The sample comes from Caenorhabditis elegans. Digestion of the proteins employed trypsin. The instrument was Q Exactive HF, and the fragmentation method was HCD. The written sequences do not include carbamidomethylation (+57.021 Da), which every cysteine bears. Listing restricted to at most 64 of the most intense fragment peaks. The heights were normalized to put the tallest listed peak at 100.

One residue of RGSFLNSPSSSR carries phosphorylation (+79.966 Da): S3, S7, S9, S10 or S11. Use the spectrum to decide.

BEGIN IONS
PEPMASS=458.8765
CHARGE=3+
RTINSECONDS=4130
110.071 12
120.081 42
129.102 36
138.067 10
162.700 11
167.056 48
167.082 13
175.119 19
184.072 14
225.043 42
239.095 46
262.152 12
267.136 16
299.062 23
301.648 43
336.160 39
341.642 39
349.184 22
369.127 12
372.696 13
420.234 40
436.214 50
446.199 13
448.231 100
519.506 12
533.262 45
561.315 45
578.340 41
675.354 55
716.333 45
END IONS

It sits on S7: RGSFLNS[+79.9663]PSSSR. The ions y5++ at 267.136, y4 at 436.214 and y5 at 533.262 fit S7 and not S9. The site that agrees with y3 at 349.184, y4 at 436.214 and y5 at 533.262 is S7 and not S10. b4 at 448.231, b5 at 561.315 and b6 at 675.354: consistent with S7, not with S3.

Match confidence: 99%
Identified fragments:
- immonium F, 120.08
- y1, 175.12
- y2, 262.15
- y5++, 267.14
- y6-H3PO4++, 301.65
- y3, 349.18
- b7-H3PO4++, 372.70
- a4, 420.23
- y4, 436.21
- b4, 448.23
- y5, 533.26
- b5, 561.32
- b6, 675.35
- y7-H3PO4, 716.33